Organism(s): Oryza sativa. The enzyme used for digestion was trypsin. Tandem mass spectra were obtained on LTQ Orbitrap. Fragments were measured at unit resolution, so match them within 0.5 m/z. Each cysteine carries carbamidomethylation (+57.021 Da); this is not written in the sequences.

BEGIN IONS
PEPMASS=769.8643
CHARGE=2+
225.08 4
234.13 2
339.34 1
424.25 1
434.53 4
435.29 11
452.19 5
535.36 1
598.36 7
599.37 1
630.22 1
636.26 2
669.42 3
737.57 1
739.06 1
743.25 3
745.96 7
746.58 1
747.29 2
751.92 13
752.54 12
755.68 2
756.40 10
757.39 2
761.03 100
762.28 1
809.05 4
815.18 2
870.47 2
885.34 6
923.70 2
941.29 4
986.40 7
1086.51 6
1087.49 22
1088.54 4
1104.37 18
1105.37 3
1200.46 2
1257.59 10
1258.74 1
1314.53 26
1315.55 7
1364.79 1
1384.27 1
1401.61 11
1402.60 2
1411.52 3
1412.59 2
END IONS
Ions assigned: prec-H2O++ at 761.03, y12 at 1314.53, y9 at 1087.49, b11 at 1104.37, y13 at 1401.61, y3 at 435.29, y6 at 756.40, y11 at 1257.59, y12 13C at 1315.55, y4 at 598.36, y8 at 986.40, y7 at 885.34, b11-H2O at 1086.51, b5 at 452.19, y9 13C at 1088.54, b10 at 941.29, b2 at 225.08, y5 at 669.42, b11 13C at 1105.37, y13 13C at 1402.60, y6 13C at 757.39, y4 13C at 599.37, y11 13C at 1258.74
Likeliest peptide: HSGGITTESAYPYR (99%)
PTMs: none | Elemental formula: C67H99N19O23 | Theoretical neutral mass: 1537.7161 Da | Precursor mass error: -1.3 ppm | Share of listed intensity explained: 78% | Bond coverage: 10 of 13 | Protein match: Cysteine endopeptidase Rep1 (REP1, Q7F3A8) | Position in protein: 212-225 | Observed mass: 1537.714 Da | Order not fixed by the main ion series: G4-I5, P12-R14